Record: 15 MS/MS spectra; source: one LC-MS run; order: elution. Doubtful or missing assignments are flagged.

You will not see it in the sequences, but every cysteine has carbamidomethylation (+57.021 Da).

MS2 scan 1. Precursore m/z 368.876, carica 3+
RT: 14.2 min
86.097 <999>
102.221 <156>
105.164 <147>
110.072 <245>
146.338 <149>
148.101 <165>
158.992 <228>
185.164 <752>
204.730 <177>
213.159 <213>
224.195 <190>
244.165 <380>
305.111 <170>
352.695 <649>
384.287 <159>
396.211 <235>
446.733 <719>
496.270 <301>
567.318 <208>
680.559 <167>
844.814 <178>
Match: LVTSHSVHPK
ID confidence: 0.95
Peak annotations:
- 86.097: Imm-L/I
- 185.164: a2
- 446.733: y8++
- 352.695: y6++
- 244.165: y2
- 496.270: y9++
- 110.072: Imm-H
- 396.211: y7++
- 213.159: b2
- 567.318: y5

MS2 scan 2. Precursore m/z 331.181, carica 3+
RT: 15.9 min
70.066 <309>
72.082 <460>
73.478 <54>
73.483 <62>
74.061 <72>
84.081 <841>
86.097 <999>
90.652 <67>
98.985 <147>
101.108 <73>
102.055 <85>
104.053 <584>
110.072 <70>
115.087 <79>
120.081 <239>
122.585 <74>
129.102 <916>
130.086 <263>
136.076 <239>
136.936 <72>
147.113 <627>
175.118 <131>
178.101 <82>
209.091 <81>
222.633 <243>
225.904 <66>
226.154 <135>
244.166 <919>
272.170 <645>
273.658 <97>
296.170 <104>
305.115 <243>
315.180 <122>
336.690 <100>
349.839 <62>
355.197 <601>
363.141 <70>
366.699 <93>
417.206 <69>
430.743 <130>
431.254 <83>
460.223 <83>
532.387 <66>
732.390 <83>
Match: MKPYVEPK
ID confidence: 0.65
Other possibilities: other (0.35)
Peak annotations:
- 244.166: y2
- 129.102: y1-H2O
- 84.081: Imm-K-NH3
- 147.113: y1
- 355.197: y3-H2O
- 104.053: Imm-M
- 72.082: Imm-V
- 70.066: Imm-P
- 130.086: y1-NH3
- 136.076: Imm-Y
- 226.154: y2-H2O
- 430.743: y7++
- 366.699: y6++
- 102.055: Imm-E
- 732.390: y6
- 178.101: y3-H2O++
- 122.585: y2++
- 101.108: Imm-K
- 74.061: y1++

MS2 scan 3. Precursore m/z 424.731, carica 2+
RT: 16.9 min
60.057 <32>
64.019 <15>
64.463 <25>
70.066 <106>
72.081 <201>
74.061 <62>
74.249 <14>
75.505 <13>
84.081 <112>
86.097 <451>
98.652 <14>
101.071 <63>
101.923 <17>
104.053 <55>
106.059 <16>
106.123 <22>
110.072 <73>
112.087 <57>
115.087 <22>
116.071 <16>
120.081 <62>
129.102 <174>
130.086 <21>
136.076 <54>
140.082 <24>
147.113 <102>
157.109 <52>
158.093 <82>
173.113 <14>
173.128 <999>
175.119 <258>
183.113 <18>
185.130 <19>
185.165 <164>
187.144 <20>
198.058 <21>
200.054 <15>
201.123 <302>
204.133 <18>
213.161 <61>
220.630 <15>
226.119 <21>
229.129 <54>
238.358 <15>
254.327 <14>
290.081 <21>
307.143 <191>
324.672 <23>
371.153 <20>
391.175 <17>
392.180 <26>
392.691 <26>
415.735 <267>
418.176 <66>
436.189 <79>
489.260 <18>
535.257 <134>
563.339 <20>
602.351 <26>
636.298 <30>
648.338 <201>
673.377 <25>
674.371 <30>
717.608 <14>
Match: TVIVECK
ID confidence: 0.90
Peak annotations:
- 173.128: a2
- 86.097: Imm-L/I
- 201.123: b2
- 648.338: y5
- 72.081: Imm-V
- 307.143: y2
- 129.102: y1-H2O
- 185.165: internal-VI-CO
- 535.257: y4
- 84.081: Imm-K-NH3
- 147.113: y1
- 436.189: y3
- 418.176: y3-H2O
- 74.061: a1
- 213.161: internal-VI
- 324.672: y5++
- 130.086: y1-NH3
- 290.081: internal-EC
- 183.113: b2-H2O

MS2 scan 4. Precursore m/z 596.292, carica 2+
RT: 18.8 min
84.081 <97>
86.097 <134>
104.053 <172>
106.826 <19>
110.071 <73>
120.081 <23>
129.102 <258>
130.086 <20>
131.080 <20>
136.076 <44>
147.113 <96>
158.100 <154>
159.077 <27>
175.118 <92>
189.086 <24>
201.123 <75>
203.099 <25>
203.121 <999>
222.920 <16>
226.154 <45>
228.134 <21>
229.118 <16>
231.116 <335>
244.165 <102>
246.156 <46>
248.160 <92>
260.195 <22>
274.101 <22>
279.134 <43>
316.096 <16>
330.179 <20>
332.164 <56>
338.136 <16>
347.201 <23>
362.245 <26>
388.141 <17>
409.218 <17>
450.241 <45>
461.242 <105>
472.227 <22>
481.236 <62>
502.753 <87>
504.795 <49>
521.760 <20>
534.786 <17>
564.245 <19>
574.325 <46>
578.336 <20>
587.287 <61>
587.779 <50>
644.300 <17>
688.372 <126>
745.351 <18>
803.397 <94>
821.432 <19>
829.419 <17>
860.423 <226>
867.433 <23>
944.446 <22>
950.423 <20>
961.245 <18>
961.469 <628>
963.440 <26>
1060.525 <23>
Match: not identified

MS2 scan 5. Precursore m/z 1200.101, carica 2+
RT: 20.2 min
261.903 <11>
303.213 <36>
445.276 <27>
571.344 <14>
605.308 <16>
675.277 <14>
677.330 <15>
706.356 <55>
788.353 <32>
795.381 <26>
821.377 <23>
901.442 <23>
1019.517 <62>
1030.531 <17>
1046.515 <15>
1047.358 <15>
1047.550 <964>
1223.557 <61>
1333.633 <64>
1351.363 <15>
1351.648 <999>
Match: no peptide assigned

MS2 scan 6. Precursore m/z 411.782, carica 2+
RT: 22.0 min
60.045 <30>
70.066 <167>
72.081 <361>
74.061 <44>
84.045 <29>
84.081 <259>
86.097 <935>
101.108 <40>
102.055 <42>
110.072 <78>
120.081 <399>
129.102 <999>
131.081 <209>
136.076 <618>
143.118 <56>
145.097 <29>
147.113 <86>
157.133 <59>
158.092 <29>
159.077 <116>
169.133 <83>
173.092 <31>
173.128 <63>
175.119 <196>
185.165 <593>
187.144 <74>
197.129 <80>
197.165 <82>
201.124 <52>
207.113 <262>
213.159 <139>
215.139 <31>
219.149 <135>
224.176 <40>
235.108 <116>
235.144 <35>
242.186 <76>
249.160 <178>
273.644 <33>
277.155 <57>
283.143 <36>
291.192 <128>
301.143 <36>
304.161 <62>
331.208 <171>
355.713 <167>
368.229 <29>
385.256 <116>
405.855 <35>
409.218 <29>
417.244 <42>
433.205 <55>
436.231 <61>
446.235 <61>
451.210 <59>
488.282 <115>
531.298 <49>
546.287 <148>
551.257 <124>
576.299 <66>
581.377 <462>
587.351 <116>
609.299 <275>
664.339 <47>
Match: unknown

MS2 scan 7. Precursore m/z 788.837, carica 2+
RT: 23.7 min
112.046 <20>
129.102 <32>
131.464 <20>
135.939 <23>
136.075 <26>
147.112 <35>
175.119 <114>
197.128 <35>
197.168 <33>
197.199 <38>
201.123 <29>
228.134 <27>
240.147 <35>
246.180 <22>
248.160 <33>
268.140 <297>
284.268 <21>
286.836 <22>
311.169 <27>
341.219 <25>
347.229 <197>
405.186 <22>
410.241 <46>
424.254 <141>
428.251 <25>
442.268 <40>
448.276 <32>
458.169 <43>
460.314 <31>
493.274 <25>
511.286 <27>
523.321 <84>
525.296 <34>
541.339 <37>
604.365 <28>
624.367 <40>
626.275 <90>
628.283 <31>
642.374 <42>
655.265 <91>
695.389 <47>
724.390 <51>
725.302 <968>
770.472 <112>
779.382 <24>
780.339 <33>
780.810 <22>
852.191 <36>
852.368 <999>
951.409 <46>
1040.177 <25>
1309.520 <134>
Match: [-17.0265]-QRPGMGDPEQCYR
ID confidence: 0.50
Other possibilities: other (0.50)
Peak annotations:
- 852.368: y6
- 725.302: b7
- 268.140: b2
- 1309.520: y11
- 175.119: y1
- 655.265: y11++
- 626.275: y4
- 951.409: b9
- 458.169: internal-PGMGD
- 240.147: a2
- 136.075: Imm-Y
- 405.186: b4-NH3

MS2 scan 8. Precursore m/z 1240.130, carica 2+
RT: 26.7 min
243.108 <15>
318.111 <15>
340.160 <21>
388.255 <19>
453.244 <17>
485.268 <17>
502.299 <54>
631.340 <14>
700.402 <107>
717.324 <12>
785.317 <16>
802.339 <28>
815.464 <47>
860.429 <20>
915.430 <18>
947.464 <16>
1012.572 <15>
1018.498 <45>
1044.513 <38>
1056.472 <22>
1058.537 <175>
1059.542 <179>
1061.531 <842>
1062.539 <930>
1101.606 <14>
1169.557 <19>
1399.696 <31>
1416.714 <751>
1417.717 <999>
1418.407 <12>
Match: no confident match

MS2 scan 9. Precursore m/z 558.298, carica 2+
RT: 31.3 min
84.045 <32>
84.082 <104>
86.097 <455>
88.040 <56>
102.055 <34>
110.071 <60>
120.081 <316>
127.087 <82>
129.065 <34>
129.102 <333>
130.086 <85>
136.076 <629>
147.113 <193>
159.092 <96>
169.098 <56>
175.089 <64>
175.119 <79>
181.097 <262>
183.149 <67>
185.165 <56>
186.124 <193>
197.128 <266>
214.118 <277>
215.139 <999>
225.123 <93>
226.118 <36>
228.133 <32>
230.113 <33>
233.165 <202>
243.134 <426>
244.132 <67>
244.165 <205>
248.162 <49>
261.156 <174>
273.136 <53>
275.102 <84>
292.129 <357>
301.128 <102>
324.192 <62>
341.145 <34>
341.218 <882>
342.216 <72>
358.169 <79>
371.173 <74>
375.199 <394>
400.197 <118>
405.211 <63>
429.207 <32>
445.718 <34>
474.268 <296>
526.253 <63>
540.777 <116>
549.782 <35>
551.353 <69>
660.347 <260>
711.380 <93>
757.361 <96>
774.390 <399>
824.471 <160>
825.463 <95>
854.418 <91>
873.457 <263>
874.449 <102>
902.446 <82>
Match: EIVNWVNNK
ID confidence: 0.99
Peak annotations:
- 215.139: a2
- 86.097: Imm-L/I
- 243.134: b2
- 774.390: y6
- 375.199: y3
- 129.102: y1-H2O
- 474.268: y4
- 214.118: internal-VN
- 873.457: y7
- 660.347: y5
- 147.113: y1
- 186.124: internal-VN-CO
- 261.156: y2
- 400.197: internal-VNW
- 84.082: Imm-K-NH3
- 301.128: internal-NW
- 159.092: Imm-W
- 757.361: y6-NH3
- 225.123: b2-H2O
- 130.086: y1-NH3
- 358.169: y3-NH3
- 244.132: y2-NH3
- 324.192: b3-H2O
- 273.136: internal-NW-CO
- 549.782: p-NH3++
- 102.055: a1
- 84.045: Imm-E-H2O

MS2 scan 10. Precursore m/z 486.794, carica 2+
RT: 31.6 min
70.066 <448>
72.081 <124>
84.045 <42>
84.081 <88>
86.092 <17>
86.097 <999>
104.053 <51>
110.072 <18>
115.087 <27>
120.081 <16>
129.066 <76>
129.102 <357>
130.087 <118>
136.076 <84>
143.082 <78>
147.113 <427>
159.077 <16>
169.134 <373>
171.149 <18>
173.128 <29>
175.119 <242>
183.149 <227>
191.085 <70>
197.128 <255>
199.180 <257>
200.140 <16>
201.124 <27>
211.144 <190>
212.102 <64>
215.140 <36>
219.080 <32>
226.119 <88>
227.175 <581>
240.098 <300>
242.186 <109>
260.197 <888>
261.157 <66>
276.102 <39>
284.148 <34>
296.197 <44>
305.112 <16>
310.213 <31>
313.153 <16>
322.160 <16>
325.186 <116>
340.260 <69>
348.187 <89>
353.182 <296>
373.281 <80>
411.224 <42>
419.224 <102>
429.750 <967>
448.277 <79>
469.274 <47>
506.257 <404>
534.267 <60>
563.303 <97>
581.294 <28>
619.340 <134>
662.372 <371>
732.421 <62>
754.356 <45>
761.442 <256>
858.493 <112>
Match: no reliable match

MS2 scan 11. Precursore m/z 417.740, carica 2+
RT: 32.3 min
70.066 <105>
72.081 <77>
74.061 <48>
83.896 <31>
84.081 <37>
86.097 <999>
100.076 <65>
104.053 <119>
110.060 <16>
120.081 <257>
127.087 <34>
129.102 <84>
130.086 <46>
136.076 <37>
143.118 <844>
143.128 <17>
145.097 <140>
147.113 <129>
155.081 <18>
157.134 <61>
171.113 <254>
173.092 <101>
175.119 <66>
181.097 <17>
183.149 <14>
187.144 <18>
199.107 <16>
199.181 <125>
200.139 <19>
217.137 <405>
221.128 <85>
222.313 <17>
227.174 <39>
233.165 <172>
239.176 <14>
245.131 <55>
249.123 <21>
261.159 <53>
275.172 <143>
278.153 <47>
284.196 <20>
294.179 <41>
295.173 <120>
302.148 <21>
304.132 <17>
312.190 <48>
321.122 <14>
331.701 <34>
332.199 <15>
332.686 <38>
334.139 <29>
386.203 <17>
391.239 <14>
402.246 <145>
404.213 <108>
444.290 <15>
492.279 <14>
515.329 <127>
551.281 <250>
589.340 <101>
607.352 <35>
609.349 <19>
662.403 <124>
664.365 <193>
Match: unknown

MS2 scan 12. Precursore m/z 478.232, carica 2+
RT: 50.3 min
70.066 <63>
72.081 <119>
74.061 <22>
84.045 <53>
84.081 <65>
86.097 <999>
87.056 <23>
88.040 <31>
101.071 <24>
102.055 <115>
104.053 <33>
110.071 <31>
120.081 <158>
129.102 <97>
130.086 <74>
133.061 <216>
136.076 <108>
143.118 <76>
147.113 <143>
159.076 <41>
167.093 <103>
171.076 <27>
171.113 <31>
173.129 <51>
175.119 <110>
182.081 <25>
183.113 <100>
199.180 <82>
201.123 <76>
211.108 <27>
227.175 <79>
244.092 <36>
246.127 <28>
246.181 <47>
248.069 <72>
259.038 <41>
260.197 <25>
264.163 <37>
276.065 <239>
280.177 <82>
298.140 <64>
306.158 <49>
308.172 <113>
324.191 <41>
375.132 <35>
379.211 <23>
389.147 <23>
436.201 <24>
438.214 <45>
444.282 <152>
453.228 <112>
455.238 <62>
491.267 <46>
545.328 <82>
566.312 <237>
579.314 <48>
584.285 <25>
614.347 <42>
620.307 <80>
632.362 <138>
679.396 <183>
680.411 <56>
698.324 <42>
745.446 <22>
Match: unidentified

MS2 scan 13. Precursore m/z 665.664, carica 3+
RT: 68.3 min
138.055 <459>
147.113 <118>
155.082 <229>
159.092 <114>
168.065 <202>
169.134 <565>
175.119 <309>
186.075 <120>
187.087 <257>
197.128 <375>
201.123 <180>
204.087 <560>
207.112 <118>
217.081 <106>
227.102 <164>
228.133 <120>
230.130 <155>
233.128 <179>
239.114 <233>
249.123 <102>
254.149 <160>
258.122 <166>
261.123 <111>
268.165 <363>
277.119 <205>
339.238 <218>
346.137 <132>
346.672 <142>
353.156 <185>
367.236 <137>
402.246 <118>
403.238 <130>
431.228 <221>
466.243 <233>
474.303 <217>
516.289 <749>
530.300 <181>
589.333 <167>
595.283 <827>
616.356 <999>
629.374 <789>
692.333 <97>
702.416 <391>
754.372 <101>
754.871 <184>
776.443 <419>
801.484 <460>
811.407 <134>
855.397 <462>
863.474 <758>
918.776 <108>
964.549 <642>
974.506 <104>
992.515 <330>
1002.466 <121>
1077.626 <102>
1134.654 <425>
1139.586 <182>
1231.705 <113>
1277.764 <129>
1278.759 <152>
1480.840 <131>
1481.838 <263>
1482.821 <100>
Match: no peptide assigned
Several fragments fit a peptide of similar m/z: VPGLYVIDSIVR, 2+, precursor 665.89. Ions: y1 175.119, b2 197.128, b3 254.149, b4 367.236, y4 474.303, b5 530.300, y5 589.333, y6 702.416, y7 801.484, y8 964.549, y9 1077.626, y10 1134.654, y11 1231.705

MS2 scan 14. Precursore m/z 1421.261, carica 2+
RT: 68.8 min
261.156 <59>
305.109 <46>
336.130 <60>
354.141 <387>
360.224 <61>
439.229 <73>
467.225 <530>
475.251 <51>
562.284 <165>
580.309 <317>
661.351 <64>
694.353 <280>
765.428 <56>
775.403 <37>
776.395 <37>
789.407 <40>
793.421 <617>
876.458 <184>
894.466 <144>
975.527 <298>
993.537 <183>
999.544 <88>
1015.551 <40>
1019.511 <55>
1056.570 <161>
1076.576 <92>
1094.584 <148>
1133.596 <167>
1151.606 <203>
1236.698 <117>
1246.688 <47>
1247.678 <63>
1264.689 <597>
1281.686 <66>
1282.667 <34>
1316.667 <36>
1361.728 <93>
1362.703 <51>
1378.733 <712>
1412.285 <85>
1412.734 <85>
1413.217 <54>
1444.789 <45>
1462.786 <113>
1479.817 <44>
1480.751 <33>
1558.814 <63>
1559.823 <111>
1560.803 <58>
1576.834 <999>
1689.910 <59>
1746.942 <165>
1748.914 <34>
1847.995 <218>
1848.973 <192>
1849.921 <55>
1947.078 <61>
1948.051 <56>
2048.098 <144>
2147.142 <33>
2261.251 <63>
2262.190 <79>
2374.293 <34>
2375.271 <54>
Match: no peptide assigned

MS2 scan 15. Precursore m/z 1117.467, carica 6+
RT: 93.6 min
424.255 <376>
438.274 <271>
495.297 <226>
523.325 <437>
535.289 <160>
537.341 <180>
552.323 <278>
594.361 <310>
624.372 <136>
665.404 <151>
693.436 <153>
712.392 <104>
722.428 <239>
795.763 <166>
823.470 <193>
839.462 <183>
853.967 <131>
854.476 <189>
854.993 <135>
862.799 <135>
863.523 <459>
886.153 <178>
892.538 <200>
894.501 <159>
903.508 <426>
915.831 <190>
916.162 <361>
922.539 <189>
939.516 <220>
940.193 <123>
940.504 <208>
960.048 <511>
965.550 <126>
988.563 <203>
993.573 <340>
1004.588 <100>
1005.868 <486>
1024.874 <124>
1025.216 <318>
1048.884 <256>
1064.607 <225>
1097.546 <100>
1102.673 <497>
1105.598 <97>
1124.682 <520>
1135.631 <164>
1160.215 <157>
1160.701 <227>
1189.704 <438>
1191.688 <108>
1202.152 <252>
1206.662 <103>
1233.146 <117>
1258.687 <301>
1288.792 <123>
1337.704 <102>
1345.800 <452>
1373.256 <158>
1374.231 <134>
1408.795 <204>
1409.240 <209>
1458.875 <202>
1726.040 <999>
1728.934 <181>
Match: unassigned

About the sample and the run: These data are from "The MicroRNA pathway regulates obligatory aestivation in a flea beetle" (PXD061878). The sample analysed here came from Psylliodes chrysocephalus. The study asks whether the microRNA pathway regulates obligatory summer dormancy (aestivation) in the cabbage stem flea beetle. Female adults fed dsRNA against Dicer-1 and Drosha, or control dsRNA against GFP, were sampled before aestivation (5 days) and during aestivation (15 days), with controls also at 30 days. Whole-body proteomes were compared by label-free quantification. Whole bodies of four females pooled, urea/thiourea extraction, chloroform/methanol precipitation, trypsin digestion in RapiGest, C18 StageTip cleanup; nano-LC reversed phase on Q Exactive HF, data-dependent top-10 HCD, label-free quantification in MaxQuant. The sample: material: whole body, adult females (pool of 4). Digestion: trypsin. Precursor fragmentation: HCD.